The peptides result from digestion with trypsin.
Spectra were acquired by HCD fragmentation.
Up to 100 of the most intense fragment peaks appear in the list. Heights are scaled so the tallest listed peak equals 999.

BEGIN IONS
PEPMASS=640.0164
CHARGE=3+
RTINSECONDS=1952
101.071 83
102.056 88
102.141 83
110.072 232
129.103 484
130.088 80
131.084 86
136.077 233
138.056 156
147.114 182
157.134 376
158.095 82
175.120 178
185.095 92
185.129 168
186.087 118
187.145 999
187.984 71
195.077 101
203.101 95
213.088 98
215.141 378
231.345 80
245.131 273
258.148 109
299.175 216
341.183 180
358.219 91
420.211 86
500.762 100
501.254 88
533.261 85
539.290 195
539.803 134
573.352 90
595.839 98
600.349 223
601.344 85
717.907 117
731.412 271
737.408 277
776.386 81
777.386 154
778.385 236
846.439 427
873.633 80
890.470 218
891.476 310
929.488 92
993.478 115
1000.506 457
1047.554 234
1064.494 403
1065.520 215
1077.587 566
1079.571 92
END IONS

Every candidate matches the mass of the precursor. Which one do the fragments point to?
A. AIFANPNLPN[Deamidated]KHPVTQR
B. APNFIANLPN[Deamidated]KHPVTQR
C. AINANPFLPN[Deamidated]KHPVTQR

Candidate C. Matching the b and y ions to the spectrum gives 7 for A, 6 for B and 9 for C.

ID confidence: highly likely
Fragment annotation:
y1: 175.12
y5: 600.35
y6: 737.41
y9: 1077.59
y9^2: 539.29
y10^2: 595.84
y12^2: 717.91
b2: 185.13
b3: 299.18
y1-NH3: 158.10
a2: 157.13
internal PN[Deamidated]K: 341.18
imm(Q): 101.07
imm(H): 110.07